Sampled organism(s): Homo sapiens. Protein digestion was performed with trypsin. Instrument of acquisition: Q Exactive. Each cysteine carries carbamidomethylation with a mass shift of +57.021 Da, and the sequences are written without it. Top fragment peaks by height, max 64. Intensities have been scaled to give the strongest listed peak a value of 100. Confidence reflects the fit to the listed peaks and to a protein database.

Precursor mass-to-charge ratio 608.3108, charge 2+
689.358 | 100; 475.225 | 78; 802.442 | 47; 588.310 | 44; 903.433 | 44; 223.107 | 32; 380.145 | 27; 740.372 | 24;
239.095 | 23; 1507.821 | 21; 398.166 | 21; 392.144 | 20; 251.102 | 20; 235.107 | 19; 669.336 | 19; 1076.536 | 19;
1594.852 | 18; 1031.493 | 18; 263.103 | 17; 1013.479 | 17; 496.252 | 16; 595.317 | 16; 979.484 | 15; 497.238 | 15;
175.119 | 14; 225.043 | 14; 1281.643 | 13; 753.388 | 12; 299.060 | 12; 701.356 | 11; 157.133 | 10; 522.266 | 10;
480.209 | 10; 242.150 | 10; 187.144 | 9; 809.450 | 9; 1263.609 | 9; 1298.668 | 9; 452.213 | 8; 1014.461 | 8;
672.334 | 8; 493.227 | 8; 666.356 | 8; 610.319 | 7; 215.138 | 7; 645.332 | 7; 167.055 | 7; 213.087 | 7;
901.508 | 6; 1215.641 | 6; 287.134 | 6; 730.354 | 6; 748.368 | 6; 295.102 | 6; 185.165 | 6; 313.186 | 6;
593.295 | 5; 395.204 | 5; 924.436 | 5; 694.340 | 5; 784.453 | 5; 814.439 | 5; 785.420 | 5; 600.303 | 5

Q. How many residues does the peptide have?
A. A total of 10 residues.

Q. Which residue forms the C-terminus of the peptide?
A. R, arginine.

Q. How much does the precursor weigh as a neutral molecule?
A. 1214.607 Da; that is (m/z − 1.00728) times 2.

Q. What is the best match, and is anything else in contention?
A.
* ALQYAFFAER 0.99

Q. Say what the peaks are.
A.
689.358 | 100 ?; 475.225 | 78 ?; 802.442 | 47 ?; 588.310 | 44 ?; 903.433 | 44 y7; 223.107 | 32 ?; 380.145 | 27 ?; 740.372 | 24 y6;
239.095 | 23 ?; 1507.821 | 21 ?; 398.166 | 21 ?; 392.144 | 20 ?; 251.102 | 20 ?; 235.107 | 19 ?; 669.336 | 19 y5; 1076.536 | 19 ?;
1594.852 | 18 ?; 1031.493 | 18 y8; 263.103 | 17 ?; 1013.479 | 17 y8-H2O; 496.252 | 16 ?; 595.317 | 16 ?; 979.484 | 15 ?; 497.238 | 15 ?;
175.119 | 14 y1; 225.043 | 14 ?; 1281.643 | 13 ?; 753.388 | 12 ?; 299.060 | 12 ?; 701.356 | 11 ?; 157.133 | 10 a2; 522.266 | 10 y4;
480.209 | 10 ?; 242.150 | 10 ?; 187.144 | 9 ?; 809.450 | 9 ?; 1263.609 | 9 ?; 1298.668 | 9 ?; 452.213 | 8 ?; 1014.461 | 8 y8-NH3;
672.334 | 8 ?; 493.227 | 8 ?; 666.356 | 8 ?; 610.319 | 7 ?; 215.138 | 7 ?; 645.332 | 7 ?; 167.055 | 7 ?; 213.087 | 7 ?;
901.508 | 6 ?; 1215.641 | 6 ?; 287.134 | 6 y2-NH3; 730.354 | 6 ?; 748.368 | 6 ?; 295.102 | 6 ?; 185.165 | 6 ?; 313.186 | 6 b3;
593.295 | 5 ?; 395.204 | 5 ?; 924.436 | 5 ?; 694.340 | 5 ?; 784.453 | 5 ?; 814.439 | 5 ?; 785.420 | 5 ?; 600.303 | 5 ?

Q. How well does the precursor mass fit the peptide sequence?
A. Calc. m/z 608.3115, error -1.1 ppm.

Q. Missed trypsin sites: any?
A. No.

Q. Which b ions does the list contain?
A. b3.